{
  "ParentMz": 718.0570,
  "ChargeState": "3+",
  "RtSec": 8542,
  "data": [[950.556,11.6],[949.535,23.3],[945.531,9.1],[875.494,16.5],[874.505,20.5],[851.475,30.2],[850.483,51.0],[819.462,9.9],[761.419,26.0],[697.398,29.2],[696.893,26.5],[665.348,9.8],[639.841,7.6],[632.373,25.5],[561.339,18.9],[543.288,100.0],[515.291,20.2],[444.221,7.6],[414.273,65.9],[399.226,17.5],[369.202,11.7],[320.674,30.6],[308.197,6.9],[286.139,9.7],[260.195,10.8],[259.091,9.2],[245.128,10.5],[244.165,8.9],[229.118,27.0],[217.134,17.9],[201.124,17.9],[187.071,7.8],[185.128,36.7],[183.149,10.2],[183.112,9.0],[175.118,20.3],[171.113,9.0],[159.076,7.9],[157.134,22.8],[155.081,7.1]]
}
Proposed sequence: RSEAVPPIVEEALEAFPGLK (0.99)
Modified residues: none | Elemental formula: C98H158N24O30 | Error: -3.9 ppm | Cleavages seen: 13 of 19 | Species: Ruegeria pomeroyi | Residues whose order the peaks leave open: R1-A4, P17-G18, L19-K20
Ion assignments: 155.081 [internal-PG], 157.134 [internal-AL-CO], 171.113 [internal-AV], 185.128 [internal-AL], 201.124 [internal-VE-CO], 217.134 [internal-FP-CO], 229.118 [internal-VE], 245.128 [internal-FP], 259.091 [internal-EE], 260.195 [y2], 308.197 [internal-PPI], 320.674 [b6²⁺], 369.202 [b7²⁺], 414.273 [y4], 444.221 [b4], 515.291 [a5], 543.288 [b5], 561.339 [y5], 632.373 [y6], 639.841 [b12²⁺], 665.348 [internal-PPIVEE], 761.419 [y7], 850.483 [b8], 874.505 [y8], 945.531 [y9], 949.535 [b9]

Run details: The study covers Alteromonas macleodii and Ruegeria pomeroyi DSS-3. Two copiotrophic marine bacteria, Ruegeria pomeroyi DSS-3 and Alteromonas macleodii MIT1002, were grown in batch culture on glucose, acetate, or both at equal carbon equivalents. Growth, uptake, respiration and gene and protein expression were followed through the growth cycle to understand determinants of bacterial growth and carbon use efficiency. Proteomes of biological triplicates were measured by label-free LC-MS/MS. Conditions of this sample: strain: DSS-3; material: cells; medium: acetate. Proteins were digested with trypsin. The instrument used was Orbitrap Fusion.